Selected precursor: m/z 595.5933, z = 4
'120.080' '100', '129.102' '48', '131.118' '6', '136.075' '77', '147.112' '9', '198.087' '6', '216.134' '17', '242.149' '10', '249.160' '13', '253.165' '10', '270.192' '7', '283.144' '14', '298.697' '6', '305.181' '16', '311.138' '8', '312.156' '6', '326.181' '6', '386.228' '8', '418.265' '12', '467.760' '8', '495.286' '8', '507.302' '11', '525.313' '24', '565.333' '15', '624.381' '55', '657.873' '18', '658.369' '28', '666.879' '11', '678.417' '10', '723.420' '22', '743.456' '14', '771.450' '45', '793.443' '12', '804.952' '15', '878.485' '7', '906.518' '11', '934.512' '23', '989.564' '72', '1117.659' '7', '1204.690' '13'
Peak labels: 120.080 is imm. F | 129.102 is y1-H2O | 136.075 is imm. Y | 147.112 is y1 | 216.134 is int. SK | 242.149 is int. LQ | 253.165 is b2-NH3 | 270.192 is b2 | 283.144 is int. FY-CO | 305.181 is y3 | 311.138 is int. FY | 312.156 is int. PVD | 386.228 is b7++ | 418.265 is y4 | 467.760 is b8++ | 495.286 is y9++ | 507.302 is b5-H2O | 525.313 is b5 | 565.333 is y5 | 624.381 is b6 | 657.873 is y12-H2O++ | 658.369 is y12-NH3++ | 666.879 is y12++ | 678.417 is y6 | 723.420 is y13++ | 743.456 is a7 | 771.450 is b7 | 793.443 is y7 | 804.952 is y14++ | 878.485 is y15++ | 906.518 is a8 | 934.512 is b8 | 989.564 is y9 | 1117.659 is y10 | 1204.690 is y11
First choice: LRPGTVFYLQSKPVDIFLGTK (99%)
Chemical formula: C113H179N27O29
Matched intensity: 95%
Precursor neutral mass: 2378.344 Da
Order taken from the database: L1-R2, P3-T5, P13-V14, G19-T20

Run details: Sample details: organism: Brassica napus; material: rapeseed protein isolate; extract: alkaline extraction, acid precipitation, soluble at pH 7.2, ultrafiltration 3 kDa. Proteins were digested with trypsin. Measured on Orbitrap Exploris 480 (HCD).